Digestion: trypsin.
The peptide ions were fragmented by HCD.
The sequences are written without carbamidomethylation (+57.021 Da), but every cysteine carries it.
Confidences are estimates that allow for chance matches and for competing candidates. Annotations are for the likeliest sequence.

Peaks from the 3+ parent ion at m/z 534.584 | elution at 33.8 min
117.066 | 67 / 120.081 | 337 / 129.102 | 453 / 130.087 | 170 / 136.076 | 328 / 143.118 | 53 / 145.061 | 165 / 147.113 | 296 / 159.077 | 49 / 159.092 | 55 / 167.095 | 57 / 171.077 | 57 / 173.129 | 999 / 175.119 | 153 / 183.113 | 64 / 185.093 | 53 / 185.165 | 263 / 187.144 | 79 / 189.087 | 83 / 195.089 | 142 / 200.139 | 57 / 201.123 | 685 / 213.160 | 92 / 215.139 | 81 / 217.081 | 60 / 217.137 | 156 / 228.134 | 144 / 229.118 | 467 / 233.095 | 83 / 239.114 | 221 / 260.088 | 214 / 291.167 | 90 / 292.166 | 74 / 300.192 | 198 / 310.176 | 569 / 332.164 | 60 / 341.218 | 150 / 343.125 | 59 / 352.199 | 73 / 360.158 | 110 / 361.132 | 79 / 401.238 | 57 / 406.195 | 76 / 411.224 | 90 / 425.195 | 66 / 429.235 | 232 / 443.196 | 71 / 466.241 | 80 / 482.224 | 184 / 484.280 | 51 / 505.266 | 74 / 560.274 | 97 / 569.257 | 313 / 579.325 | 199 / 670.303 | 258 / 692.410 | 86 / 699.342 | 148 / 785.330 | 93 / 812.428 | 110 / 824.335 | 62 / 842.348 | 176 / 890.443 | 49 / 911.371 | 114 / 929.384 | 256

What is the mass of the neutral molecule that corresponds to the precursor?
The m/z less the proton mass (1.00728), all multiplied by 3, is 1600.730 Da.

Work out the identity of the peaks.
{"147.113": "y1", "310.176": "y2", "482.224": "y4", "569.257": "y5", "670.303": "y6", "785.330": "y7", "842.348": "y8", "929.384": "y9", "201.123": "b2", "300.192": "b3", "429.235": "b4", "560.274": "b5", "129.102": "y1-H2O", "130.087": "y1-NH3", "292.166": "y2-H2O", "824.335": "y8-H2O", "911.371": "y9-H2O", "183.113": "b2-H2O", "411.224": "b4-H2O", "173.129": "a2", "401.238": "a4", "117.066": "internal SG-CO", "145.061": "internal SG", "171.077": "internal TS-H2O", "185.165": "internal LV-CO", "189.087": "internal TS", "213.160": "internal LV", "217.081": "internal DT", "229.118": "internal VE", "260.088": "internal SGD", "332.164": "internal MIS", "360.158": "internal VEM", "136.076": "Y immonium"}

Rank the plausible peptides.
SLVEMISGDTSGDYK (0.99)
Likely also present: THINLIVIGHVDSGK/3 at m/z 534.97, with b2 239.114, y3 291.167, b3 352.199, y4 406.195, b4 466.241, b5 579.325, b6 692.410, y7 699.342, y8 812.428